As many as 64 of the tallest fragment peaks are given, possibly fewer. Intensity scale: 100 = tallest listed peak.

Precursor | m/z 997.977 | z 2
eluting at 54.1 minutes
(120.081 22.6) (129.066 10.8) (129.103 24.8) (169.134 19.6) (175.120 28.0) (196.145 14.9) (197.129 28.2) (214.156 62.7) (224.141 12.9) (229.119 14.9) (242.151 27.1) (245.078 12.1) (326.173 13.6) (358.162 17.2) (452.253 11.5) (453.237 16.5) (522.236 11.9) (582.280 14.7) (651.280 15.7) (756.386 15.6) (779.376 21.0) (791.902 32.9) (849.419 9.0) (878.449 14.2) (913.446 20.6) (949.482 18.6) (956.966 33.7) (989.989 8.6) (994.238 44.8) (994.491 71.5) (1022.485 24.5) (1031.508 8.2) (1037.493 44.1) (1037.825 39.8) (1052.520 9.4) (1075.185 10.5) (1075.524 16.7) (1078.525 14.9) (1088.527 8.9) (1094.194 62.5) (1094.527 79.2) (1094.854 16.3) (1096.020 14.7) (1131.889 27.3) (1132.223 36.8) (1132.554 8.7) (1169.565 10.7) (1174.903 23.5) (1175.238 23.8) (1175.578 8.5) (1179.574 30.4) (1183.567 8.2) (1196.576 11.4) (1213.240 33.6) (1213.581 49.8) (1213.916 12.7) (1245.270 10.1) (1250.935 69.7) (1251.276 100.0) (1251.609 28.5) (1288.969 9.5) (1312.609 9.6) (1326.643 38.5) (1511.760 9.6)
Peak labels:
ion	m/z
y(1) +R	175.12
y(9)	1052.52
y(10) +M	1183.57
y(11) +E	1312.61
imm. F	120.08
Ranked matches: {"(pyro)-QFLDPVEMAM(ox)FNADVIR": "85%", "other": "15%"}
Modified residues: cyclisation to pyroglutamate on the N-terminus and oxidation on M10; Bonds covered: 4 of 16; Protein: F420-dependent methylenetetrahydromethanopterin dehydrogenase (mtd, Q6M099); Position in protein: 126-142; Protein's organism: Methanococcus maripaludis
Probably mixed in: QILDELGIGGERLEMFFMSGADAGKFTEAVKEMTDR (4+, m/z 998.75): b(2) 242.15, y(4) 522.24, y(5) 651.28, y(6) 779.38, y(8) 949.48, y(9) 1078.53, y(10) 1179.57, y(11) 1326.64, y(13) 1511.76

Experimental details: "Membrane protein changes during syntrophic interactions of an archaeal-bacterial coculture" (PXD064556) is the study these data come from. Species in the dataset: Nitratidesulfovibrio vulgaris str. Hildenborough and Methanococcus maripaludis S2. Recorded for this sample: material: whole cells; medium: CCMA medium, anaerobic, 37 °C; time: stationary phase. The protease here was trypsin. Fragmentation: HCD; instrument: Orbitrap Exploris 480.